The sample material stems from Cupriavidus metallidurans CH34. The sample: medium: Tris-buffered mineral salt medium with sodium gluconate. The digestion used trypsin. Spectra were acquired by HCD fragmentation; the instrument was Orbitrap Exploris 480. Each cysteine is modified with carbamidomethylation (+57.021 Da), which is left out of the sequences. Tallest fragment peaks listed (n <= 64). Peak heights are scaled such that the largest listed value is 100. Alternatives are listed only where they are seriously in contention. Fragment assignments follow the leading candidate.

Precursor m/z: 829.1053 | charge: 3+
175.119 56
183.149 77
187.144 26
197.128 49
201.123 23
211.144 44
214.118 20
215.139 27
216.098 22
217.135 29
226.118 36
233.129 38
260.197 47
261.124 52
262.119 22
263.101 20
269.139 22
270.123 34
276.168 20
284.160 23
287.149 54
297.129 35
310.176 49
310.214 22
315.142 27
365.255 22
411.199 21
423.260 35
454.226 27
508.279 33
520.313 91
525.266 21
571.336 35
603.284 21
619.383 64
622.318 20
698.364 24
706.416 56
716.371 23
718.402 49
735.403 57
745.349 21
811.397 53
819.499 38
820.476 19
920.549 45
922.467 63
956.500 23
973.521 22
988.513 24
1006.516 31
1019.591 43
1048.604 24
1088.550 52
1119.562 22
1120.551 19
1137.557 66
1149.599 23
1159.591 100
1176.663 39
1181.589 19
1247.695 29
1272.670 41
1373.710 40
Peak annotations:
214.118 → b3
284.160 → int. SPV
310.176 → y2
310.214 → int. PVI
423.260 → y3
619.383 → y5
706.416 → y6
745.349 → b8-H2O
819.499 → y7
920.549 → y8
1048.604 → y9
1137.557 → b11
1176.663 → y11
1247.695 → y12
Rank 1: AAADGYTLLFNTAGAQTLSPVIYK (confidence 0.90)
Elemental formula: C114H177N27O35
Calculated mass: 2484.2900 Da
Mass error: +1.6 ppm
Explained intensity: 23%
Bonds covered: 11 of 23
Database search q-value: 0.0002
Taxon: Cupriavidus metallidurans
Observed mass: 2484.294 Da